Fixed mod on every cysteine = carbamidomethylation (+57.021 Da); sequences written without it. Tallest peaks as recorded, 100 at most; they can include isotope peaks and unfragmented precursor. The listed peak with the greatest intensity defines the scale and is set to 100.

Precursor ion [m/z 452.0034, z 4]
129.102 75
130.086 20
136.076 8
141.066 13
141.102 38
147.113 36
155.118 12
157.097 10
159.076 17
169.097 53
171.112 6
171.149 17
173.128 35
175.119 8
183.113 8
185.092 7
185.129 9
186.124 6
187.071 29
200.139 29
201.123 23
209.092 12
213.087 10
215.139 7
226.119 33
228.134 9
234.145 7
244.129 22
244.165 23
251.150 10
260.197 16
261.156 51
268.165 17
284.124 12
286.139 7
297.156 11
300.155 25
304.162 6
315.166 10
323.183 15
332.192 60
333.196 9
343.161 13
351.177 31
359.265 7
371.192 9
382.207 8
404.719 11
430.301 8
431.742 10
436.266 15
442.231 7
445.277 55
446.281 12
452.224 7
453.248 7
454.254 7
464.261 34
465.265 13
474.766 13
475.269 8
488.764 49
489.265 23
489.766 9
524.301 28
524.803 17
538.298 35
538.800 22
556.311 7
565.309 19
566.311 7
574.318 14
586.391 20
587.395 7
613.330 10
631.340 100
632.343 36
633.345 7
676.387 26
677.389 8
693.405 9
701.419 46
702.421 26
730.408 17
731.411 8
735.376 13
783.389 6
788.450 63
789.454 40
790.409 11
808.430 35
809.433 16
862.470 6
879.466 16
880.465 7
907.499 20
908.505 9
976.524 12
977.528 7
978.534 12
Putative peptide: GGVHLTKDPAVVGELANK
Assignment confidence: 0.99
Next best: nothing close
Theoretical neutral mass: 1803.9843 Da
Protein's organism: Dicentrarchus labrax
Order not shown by the fragments: G1-H4, P9-A10
Assigned peaks:
631.34  y6+
129.10  y1-H2O+
332.19  y3+
445.28  y4+
261.16  y2+
488.76  b10++
632.34  y6+ isotope
147.11  y1+
538.30  b11++
808.43  b8+
464.26  b5+
351.18  b4+
300.16  int(GEL)
489.27  b10++ isotope
244.13  y2-NH3+
538.80  b11++ isotope
130.09  y1-NH3+
565.31  b6+
730.41  y7+
268.17  int(PAV)
809.43  b8+ isotope
323.18  a4+
436.27  a5+
574.32  y5+
465.27  b5+ isotope
976.52  b10+
446.28  y4+ isotope
284.12  int(DPA)
404.72  b8++
315.17  y3-NH3+
613.33  y6-H2O+
489.77  b10++ 2nd isotope
371.19  int(GELA)
693.41  b7+
333.20  y3+ isotope
731.41  y7+ isotope
442.23  int(TKDP)
977.53  b10+ isotope
633.35  y6+ 2nd isotope
566.31  b6+ isotope
556.31  y5-H2O+
286.14  int(VGE)
186.12  a3+
Probable second peptide in the scan: LSDGVAVLK (2+), giving b2+ 201.12, y2+ 260.20, y3+ 359.27, y4+ 430.30, y6+ 586.39, y7+ 701.42, y8+ 788.45

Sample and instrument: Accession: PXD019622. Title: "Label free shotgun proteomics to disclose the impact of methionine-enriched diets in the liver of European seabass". Taxonomy: Dicentrarchus labrax. Experimental condition: material: liver; time: 85 days of feeding. The digest was prepared with trypsin. These spectra were measured on Q Exactive.